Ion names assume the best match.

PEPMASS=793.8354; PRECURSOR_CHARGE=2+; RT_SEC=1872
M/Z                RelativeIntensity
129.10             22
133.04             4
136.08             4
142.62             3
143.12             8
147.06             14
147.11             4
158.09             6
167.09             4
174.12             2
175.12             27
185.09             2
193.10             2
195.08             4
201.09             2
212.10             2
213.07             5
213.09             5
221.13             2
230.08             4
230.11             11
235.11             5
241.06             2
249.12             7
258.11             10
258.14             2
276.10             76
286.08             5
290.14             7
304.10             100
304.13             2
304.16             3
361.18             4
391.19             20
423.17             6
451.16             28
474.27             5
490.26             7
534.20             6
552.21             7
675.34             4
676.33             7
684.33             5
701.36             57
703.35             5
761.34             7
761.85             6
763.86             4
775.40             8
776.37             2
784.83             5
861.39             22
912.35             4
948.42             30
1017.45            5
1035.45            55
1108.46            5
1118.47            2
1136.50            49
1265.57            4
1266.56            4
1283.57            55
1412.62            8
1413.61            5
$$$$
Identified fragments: y1 175.12 | y2 304.16 | y3 391.19 | y4 490.26 | y6 701.36 | y7 861.39 | y8 948.42 | y9 1035.45 | y10 1136.50 | y11 1283.57 | y12 1412.62 | b2 304.10 | b3 451.16 | b4 552.21 | y1-NH3 158.09 | y6-NH3 684.33 | y9-H2O 1017.45 | y11-H2O 1265.57 | b2-H2O 286.08 | b4-H2O 534.20 | a1 147.06 | a2 276.10 | a3 423.17 | parent-H2O++ 784.83 | internal-PN 212.10 | internal-FT-CO 221.13 | internal-FT 249.12 | immonium C(cam) 133.04 | y11-H2O M+1 1266.56
Proposed sequence: [Carbamyl]-MEFTSSC[Carbamidomethyl]PNVSER
P(correct): 75%
Next best: none found

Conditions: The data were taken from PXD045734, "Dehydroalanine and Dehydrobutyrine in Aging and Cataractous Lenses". Source species: Homo sapiens. Experimental condition: material: lens fiber cells; extract: urea-insoluble fraction; lens region: inner nucleus. The protein sample was treated with trypsin for digestion. Setup: Q Exactive, HCD.